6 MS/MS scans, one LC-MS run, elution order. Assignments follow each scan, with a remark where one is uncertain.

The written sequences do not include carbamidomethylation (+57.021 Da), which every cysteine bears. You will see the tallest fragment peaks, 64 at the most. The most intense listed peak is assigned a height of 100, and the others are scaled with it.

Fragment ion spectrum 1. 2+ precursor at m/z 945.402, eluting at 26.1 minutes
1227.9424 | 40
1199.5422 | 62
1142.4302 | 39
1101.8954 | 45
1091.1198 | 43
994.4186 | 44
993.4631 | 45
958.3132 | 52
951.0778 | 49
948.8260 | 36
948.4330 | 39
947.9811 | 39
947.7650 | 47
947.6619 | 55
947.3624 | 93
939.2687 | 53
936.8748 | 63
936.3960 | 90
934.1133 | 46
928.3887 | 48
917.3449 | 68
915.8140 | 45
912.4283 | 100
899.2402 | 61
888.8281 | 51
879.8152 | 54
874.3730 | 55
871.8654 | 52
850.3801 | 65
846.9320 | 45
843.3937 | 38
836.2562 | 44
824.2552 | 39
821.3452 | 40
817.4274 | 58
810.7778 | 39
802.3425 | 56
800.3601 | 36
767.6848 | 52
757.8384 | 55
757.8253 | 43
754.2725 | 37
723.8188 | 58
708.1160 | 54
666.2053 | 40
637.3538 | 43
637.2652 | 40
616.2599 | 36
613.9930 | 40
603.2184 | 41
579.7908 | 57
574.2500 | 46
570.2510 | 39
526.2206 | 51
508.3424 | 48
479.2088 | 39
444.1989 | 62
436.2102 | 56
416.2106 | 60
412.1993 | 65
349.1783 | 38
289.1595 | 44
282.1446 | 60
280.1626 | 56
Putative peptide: GSGELSCSAEIYEASSSR
Certainty: 0.90
Molecular formula: C75H120N22O33S | Intensity explained: 16%
Ions assigned: 349.1783 [y3]; 416.2106 [a5]; 436.2102 [y4]; 444.1989 [b5]; 912.4283 [y8]; 936.3960 [precursor-H2O++]; 936.8748 [precursor-NH3++]; 1199.5422 [y11]

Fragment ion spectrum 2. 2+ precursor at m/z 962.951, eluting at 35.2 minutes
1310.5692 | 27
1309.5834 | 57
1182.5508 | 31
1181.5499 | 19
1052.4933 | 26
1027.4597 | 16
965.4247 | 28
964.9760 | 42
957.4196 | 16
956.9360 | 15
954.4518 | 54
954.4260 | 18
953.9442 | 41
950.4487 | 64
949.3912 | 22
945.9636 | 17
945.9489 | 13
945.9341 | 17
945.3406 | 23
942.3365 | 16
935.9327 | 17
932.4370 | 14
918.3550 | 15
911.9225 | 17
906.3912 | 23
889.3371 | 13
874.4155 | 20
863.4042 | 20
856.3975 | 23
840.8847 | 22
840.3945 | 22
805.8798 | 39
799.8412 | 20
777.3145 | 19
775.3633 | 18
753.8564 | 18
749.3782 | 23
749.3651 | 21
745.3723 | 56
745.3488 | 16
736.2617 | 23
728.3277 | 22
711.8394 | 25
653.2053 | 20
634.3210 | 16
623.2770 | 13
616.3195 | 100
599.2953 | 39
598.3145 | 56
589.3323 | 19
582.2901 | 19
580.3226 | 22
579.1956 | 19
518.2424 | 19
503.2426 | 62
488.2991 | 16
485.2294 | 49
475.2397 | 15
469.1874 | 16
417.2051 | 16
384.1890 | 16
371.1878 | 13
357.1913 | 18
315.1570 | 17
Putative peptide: INSSTIEETSNCTDLLK
Certainty: 0.99
Molecular formula: C78H133N21O33S | Intensity explained: 51%
Ions assigned: 384.1890 [b4-H2O]; 485.2294 [b5-H2O]; 488.2991 [y4]; 503.2426 [b5]; 598.3145 [b6-H2O]; 599.2953 [b6-NH3]; 616.3195 [b6]; 711.8394 [y12++]; 728.3277 [b7-NH3]; 745.3723 [b7]; 749.3782 [y6]; 753.8564 [y13-NH3++]; 805.8798 [y14++]; 840.3945 [y15-H2O++]; 840.8847 [y15-NH3++]; 856.3975 [b8-H2O]; 874.4155 [b8]; 932.4370 [y8-H2O]; 950.4487 [y8]; 953.9442 [precursor-H2O++]; 954.4518 [precursor-NH3++]; 1309.5834 [y11]

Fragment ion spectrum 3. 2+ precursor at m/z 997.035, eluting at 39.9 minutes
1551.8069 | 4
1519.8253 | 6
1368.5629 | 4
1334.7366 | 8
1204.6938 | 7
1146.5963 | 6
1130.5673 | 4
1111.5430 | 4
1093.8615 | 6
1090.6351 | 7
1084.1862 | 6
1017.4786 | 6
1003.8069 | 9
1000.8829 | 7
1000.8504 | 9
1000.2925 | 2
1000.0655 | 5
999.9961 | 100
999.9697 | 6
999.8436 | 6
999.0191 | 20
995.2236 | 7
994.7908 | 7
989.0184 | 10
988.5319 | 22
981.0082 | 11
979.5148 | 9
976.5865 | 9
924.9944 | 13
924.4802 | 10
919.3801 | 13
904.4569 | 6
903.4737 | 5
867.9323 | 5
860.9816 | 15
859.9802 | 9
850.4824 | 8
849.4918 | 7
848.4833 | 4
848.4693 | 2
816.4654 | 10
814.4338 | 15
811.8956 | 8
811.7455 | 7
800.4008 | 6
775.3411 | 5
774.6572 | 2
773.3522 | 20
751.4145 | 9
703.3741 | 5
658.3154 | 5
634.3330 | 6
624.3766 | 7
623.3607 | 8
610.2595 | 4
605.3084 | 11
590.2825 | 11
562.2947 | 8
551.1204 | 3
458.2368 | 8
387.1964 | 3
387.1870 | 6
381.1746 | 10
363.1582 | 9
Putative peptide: FQSLNAEINKPGASYILK
Certainty: 0.60
Also possible: other [0.40]
Ions assigned: 458.2368 [b4-H2O]; 590.2825 [b5]; 773.3522 [b7-NH3]; 848.4833 [y8]; 850.4824 [y16-H2O++]; 903.4737 [b8]; 976.5865 [y9]; 988.5319 [precursor-NH3++]; 1090.6351 [y10]

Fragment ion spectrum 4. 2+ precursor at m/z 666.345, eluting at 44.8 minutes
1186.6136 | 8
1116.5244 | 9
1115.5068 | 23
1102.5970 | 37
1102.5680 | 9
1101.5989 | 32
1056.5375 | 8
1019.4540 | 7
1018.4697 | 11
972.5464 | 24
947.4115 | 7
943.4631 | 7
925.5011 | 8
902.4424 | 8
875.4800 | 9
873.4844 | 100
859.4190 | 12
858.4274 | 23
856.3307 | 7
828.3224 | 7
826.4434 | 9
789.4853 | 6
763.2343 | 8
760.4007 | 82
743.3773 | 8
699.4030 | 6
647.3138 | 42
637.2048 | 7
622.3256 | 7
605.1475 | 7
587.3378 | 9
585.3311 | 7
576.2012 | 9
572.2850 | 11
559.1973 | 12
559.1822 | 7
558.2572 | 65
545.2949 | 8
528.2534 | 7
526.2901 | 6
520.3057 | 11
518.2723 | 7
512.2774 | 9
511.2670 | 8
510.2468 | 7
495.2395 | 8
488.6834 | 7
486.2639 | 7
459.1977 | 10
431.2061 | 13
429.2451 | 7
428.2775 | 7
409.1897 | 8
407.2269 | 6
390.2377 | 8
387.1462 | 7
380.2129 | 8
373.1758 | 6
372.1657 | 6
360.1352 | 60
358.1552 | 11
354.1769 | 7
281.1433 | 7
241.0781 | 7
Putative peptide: TEEVLLEEIEK
Certainty: 0.99
Molecular formula: C58H98N12O23 | Intensity explained: 49%
Ions assigned: 358.1552 [int. EEV]; 360.1352 [b3]; 431.2061 [a4]; 459.1977 [b4]; 518.2723 [y4]; 572.2850 [b5]; 647.3138 [y5]; 743.3773 [y6-NH3]; 760.4007 [y6]; 873.4844 [y7]; 943.4631 [b8]; 972.5464 [y8]; 1056.5375 [b9]; 1101.5989 [y9]; 1102.5970 [y9 13C]

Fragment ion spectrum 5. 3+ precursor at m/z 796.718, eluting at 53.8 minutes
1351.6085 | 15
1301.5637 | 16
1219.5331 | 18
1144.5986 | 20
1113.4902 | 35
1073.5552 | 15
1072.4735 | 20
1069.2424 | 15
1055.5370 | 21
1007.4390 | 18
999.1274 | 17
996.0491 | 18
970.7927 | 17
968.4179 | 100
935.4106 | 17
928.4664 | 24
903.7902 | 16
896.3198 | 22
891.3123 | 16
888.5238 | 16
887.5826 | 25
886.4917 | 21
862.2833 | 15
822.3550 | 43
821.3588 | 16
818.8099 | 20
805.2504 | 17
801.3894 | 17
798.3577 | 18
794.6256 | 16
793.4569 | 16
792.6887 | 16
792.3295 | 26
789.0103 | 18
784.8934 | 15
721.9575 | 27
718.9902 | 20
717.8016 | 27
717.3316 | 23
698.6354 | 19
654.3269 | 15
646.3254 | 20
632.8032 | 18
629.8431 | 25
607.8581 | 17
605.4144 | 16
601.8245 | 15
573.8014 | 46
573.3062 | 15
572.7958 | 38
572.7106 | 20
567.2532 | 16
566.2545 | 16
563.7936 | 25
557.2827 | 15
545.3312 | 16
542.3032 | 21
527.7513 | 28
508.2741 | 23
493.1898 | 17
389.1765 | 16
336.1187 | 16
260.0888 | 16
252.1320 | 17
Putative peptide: GPLLHISPAEELYFGNTESGEK
Certainty: 0.60
Also possible: other [0.40]
Ions assigned: 508.2741 [b10++]; 563.7936 [b11-H2O++]; 566.2545 [y10++]; 572.7958 [b11++]; 821.3588 [y8]; 886.4917 [b9]; 968.4179 [y9]; 1113.4902 [y10-H2O]; 1144.5986 [b11]

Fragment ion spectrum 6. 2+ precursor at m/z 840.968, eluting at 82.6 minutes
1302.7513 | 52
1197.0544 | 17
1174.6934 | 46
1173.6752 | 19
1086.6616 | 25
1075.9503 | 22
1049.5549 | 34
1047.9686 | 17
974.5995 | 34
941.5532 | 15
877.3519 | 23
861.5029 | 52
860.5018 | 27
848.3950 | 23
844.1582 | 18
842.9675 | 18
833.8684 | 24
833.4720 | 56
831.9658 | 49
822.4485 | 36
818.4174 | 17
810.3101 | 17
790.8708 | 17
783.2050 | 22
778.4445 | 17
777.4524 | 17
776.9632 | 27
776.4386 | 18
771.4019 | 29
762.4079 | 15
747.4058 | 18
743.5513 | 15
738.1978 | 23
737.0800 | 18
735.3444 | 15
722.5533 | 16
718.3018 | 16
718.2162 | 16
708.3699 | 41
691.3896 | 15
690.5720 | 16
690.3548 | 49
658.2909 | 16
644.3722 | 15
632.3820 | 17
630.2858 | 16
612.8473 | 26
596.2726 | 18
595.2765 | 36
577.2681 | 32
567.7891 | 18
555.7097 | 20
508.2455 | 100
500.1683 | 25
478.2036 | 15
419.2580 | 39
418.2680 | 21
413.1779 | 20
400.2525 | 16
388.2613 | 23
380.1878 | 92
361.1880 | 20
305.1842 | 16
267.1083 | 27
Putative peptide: [Acetyl]-SHLQSLLLDTLLGTK
Certainty: 0.99
Molecular formula: C75H129N19O24 | Intensity explained: 37%
Ions assigned: 267.1083 [b2]; 305.1842 [y3]; 380.1878 [b3]; 400.2525 [y4-H2O]; 418.2680 [y4]; 508.2455 [b4]; 577.2681 [b5-H2O]; 595.2765 [b5]; 632.3820 [y6]; 690.3548 [b6-H2O]; 708.3699 [b6]; 747.4058 [y7]; 776.4386 [y14++]; 831.9658 [precursor-H2O++]; 860.5018 [y8]; 1049.5549 [b9]; 1086.6616 [y10]

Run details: Conditions of this sample: organism: Macaca fascicularis; material: sperm. Enzyme: trypsin. Tandem mass spectra were obtained on timsTOF Pro.